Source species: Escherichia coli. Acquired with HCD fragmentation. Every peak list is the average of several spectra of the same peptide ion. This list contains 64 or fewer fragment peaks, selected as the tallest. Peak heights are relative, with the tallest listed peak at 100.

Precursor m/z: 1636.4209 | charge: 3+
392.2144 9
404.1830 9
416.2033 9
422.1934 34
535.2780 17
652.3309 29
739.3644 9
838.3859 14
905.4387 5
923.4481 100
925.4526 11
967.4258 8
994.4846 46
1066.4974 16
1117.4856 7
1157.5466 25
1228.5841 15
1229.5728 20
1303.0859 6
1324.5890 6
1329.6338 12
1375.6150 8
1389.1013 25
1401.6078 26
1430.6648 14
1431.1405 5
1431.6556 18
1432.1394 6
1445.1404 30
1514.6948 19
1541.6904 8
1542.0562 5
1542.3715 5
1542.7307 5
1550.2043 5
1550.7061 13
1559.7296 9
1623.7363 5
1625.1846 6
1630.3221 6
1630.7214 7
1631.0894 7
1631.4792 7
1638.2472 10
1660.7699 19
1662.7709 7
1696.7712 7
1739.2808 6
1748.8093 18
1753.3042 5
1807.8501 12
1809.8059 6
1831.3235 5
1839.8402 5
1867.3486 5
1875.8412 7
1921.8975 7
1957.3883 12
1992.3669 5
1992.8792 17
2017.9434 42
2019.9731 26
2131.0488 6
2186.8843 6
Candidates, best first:
- FHHISTDEVYGDLPHPDEVN(+0.98)NTEELPLFTETTAYAPSSPYSASK 0.50
- FHHISTDEVYGDLPHPDEVNN(+0.98)TEELPLFTETTAYAPSSPYSASK 0.50
The peaks do not settle the modification site.
Taxon: Escherichia coli
Assigned peaks (first sequence):
923.4481,y9
994.4846,y10
422.1934,b3
652.3309,y6
1401.6078,b12
1157.5466,y11
1389.1013,b24++
1229.5728,b10
1514.6948,b13
1660.7699,y16
1748.8093,b15
535.2780,b4
1066.4974,b9
1228.5841,y12
838.3859,b7
1550.7061,b27++
1807.8501,y17
1329.6338,y13
1957.3883,b34++
739.3644,y7
404.1830,b3-H2O
1559.7296,y15
392.2144,y4
967.4258,b8
1875.8412,b33++
1324.5890,b23++
1739.2808,b30++
2131.0488,y20
1839.8402,y34++
1831.3235,b32-H2O++
905.4387,y9-H2O
1867.3486,b33-NH3++